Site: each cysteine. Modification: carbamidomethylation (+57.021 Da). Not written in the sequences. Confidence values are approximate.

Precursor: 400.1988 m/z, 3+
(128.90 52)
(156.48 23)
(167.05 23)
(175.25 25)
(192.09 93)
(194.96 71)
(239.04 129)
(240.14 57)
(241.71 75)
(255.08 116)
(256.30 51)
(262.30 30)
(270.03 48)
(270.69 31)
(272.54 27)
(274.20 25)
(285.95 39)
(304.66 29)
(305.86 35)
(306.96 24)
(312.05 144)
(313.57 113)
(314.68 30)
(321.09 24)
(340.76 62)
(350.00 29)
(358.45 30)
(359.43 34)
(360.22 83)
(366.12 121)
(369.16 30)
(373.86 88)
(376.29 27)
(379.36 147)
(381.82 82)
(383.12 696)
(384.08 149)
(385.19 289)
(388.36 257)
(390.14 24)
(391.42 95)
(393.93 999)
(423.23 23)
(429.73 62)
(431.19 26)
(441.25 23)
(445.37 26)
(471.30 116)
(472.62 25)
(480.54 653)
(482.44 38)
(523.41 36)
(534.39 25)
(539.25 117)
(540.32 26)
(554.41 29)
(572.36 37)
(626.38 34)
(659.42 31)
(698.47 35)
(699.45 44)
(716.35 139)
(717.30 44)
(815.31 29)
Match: THTTMSGVAHR via the M+1 peak - 90%; else GTPEPEEAGRR - 5%
PTMs: none
Monoisotopic mass: 1196.5720 Da
Share of listed intensity explained: 62%
Backbone bonds with an ion: 8 of 10
Precursor neutral mass: 1197.575 Da (M+1 peak)
Fragment matches (best match):
y(2): 312.05
y(3): 383.12
y(3)^2: 192.09
y(5): 539.25
y(6): 626.38
y(6)^2: 313.57
y(7)^2: 379.36
y(8)^2: 429.73
y(9)^2: 480.54
b(2): 239.04
b(4): 441.25
b(7): 716.35
b(8): 815.31
y(9)-18^2: 471.30
y(3)-17 or y(10)^3: 366.12
p-18^3: 393.93
y(3) iso1: 384.08
y(5) iso1: 540.32
b(7) iso1: 717.30

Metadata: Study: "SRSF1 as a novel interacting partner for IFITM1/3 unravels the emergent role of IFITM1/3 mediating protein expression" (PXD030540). Origin (species): Homo sapiens. Conditions of this sample: strain: SiHa; material: cell lysate streptavidin pull-down eluate; time: 24 h after transfection; extract: streptavidin affinity purification; silac mix: SBP-IFITM1 pull-down vs SBP-empty vector pull-down. Proteins were digested with trypsin. MS instrument: LTQ Orbitrap Elite | fragmentation: CID. Expect fragment mass errors of up to 0.5 m/z.